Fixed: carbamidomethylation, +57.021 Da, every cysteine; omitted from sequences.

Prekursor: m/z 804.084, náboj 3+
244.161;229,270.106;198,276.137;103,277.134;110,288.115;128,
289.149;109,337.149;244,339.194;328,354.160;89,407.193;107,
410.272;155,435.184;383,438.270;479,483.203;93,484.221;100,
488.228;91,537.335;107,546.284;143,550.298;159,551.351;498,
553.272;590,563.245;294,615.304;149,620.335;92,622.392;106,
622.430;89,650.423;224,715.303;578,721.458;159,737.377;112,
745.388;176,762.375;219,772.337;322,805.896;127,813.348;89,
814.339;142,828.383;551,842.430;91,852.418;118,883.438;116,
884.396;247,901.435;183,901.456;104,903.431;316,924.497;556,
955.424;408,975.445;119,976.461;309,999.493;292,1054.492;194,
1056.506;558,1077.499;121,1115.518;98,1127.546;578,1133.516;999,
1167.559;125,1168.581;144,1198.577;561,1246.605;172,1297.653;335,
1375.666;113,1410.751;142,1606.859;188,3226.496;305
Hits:
- ASEFQPQLVLVAAGFDALHGDPK [99%]
Monoisotopic mass: 2409.2329 Da
Matched intensity: 43%
Source protein: Protein deacetylase HDAC6 (Hdac6, Q9Z2V5)
Position in protein: 330-352
Organism: Mus musculus
Measured neutral mass: 2409.230 Da
Specificity: one end was not made by the enzyme
Explained peaks:
* 244.161 = y2
* 270.106 = b3-H2O
* 288.115 = b3
* 407.193 = a4
* 435.184 = b4
* 438.270 = internal PQLV
* 551.351 = internal PQLVL
* 553.272 = y5
* 563.245 = b5
* 650.423 = internal PQLVLV
* 852.418 = y8
* 883.438 = b8-H2O
* 901.435 = b8
* 924.497 = y18^2+
* 999.493 = y9
* 1056.506 = y10
* 1127.546 = y11
* 1198.577 = y12
* 1297.653 = y13
* 1410.751 = y14

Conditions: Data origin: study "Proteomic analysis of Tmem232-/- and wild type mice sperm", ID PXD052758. Biological source: Mus musculus. The sample: material: sperm from caudal epididymis; time: 8 weeks old; multiplexed genotypes: Tmem232 knockout and wild type. The digestion used trypsin. For these measurements the instrument was timsTOF Pro. Charge deconvolution was applied to those fragments whose charge was readable.